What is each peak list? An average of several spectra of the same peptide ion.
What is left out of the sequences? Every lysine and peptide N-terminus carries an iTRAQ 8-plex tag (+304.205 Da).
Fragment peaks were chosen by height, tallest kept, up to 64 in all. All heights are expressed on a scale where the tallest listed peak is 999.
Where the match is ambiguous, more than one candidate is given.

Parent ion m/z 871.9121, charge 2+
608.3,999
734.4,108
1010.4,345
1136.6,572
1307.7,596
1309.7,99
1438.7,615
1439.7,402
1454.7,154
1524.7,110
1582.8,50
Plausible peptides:
  MGDSSVEVTDENR	90%
Modified residues: only the fixed ones
Elemental formula: C62[13C]7H115N20[15N]O29S
Matched intensity: 52%
Backbone bonds with an ion: 4 of 12
Source protein: FAM10 family protein At4g22670 (At4g22670, Q93YR3)
Residues: 108-120
Peak identities:
608.3,999 [b3]
734.4,108 [unknown]
1010.4,345 [b7]
1136.6,572 [unknown]
1307.7,596 [y12]
1309.7,99 [unknown]
1438.7,615 [unknown]
1439.7,402 [unknown]
1454.7,154 [b11]
1524.7,110 [unknown]
1582.8,50 [unknown]

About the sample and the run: The biological source of the sample is Arabidopsis thaliana. Tandem mass spectra were obtained by CID. Fragment tolerance: 0.5 m/z.